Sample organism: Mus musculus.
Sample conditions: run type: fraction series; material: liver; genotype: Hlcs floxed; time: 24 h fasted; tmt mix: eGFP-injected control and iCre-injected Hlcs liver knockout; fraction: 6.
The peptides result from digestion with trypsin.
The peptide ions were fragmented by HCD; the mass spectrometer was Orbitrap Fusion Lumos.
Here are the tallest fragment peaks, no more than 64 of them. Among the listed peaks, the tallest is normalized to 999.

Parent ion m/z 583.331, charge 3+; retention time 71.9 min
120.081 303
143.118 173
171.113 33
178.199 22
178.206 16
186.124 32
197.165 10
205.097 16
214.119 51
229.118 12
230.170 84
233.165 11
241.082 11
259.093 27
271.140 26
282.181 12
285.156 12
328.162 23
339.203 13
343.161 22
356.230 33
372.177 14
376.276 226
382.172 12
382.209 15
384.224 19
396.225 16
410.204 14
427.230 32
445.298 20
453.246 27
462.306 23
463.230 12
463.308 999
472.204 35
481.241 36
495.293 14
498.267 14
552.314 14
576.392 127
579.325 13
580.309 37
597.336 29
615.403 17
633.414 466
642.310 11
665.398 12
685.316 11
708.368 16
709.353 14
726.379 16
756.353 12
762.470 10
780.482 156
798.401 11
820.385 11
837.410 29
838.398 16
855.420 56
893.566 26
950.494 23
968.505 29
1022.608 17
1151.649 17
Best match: GLGGVNVEELFGISK[+229.1629]
Probability: 99%
PTMs: a TMT 6/10/11-plex tag on K15 | Elemental formula: C76[13C]4H131N18[15N]O24 | Calculated mass: 1746.9719 Da | Cleavages seen: 12 of 14 | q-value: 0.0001 | Source protein: Phosphoenolpyruvate carboxykinase, cytosolic [GTP] (Pck1, Q9Z2V4) | Protein positions: 568-582 | Precursor neutral mass: 1746.971 Da
Peaks accounted for:
120.081 303 imm F
143.118 173 a2
171.113 33 b2
178.199 22 ?
178.206 16 ?
186.124 32 int VN-28
197.165 10 ?
205.097 16 int FG
214.119 51 int VN
229.118 12 int VE
230.170 84 whole tag
233.165 11 ?
241.082 11 int EE-18
259.093 27 int EE
271.140 26 int GVN
282.181 12 ?
285.156 12 b4
328.162 23 int GGVN
339.203 13 ?
343.161 22 int NVE
356.230 33 a5
372.177 14 int EEL
376.276 226 y1
382.172 12 ?
382.209 15 ?
384.224 19 b5
396.225 16 ?
410.204 14 ?
427.230 32 ?
445.298 20 y2-18
453.246 27 ?
462.306 23 ?
463.230 12 ?
463.308 999 y2
472.204 35 int NVEE
481.241 36 b6-17
495.293 14 ?
498.267 14 b6
552.314 14 ?
576.392 127 y3
579.325 13 b7-18
580.309 37 b7-17
597.336 29 b7
615.403 17 y4-18
633.414 466 y4
642.310 11 ?
665.398 12 ?
685.316 11 ?
708.368 16 b8-18
709.353 14 b8-17
726.379 16 b8
756.353 12 ?
762.470 10 y5-18
780.482 156 y5
798.401 11 ?
820.385 11 ?
837.410 29 b9-18
838.398 16 b9-17
855.420 56 b9
893.566 26 y6
950.494 23 b10-18
968.505 29 b10
1022.608 17 y7
1151.649 17 y8